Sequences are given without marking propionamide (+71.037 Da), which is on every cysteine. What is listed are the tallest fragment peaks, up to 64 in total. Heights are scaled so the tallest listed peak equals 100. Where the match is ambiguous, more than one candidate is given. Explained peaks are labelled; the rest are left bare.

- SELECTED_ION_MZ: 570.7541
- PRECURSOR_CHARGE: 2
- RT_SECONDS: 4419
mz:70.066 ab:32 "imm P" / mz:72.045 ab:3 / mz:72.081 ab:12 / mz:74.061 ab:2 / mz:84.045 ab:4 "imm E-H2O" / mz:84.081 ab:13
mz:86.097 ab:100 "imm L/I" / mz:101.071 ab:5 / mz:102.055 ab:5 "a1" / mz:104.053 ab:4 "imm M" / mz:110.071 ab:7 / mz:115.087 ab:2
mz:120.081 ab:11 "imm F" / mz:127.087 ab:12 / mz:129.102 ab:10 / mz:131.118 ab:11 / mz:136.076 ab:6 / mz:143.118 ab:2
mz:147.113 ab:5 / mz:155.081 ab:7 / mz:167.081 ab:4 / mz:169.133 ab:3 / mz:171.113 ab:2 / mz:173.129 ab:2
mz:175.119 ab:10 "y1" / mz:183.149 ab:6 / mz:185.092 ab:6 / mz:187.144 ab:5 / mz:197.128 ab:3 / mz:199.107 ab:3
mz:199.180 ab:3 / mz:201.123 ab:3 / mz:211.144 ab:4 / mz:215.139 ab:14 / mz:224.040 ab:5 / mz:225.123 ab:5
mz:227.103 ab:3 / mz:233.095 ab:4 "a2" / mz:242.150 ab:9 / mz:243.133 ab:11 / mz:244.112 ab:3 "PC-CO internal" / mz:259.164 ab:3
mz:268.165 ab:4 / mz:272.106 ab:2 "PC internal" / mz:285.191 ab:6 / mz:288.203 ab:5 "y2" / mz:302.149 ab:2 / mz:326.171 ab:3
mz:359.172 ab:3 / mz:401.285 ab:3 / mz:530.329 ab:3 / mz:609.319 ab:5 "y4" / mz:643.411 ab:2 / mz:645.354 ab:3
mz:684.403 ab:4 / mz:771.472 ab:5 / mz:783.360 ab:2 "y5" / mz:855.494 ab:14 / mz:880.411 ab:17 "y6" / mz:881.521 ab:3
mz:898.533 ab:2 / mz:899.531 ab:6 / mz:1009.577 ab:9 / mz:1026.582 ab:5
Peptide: EMPCFCLR (0.98)
Modified residues: only the fixed ones | Theoretical neutral mass: 1139.4926 Da | Mass error: +0.9 ppm | Bonds covered: 5 of 7 | From protein: NudC domain-containing protein 1 (NUDCD1, Q96RS6) | Measured neutral mass: 1139.494 Da | Order taken from the database: E1-M2, F5-C6
Probably co-isolated: IQQGALELLR, charge 2, m/z 570.84; its peaks: b2 242.150, y3 401.285, y4 530.329, y5 643.411, y7 771.472, y8 899.531

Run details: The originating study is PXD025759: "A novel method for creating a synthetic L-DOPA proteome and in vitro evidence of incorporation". The sample was prepared from Homo sapiens. The sample: strain: SH-SY5Y; material: cell lysate tryptic digest (pooled, untreated cells); treatment: none (unconverted control digest); dose: none. Digested with trypsin. Instrument of acquisition: Q Exactive.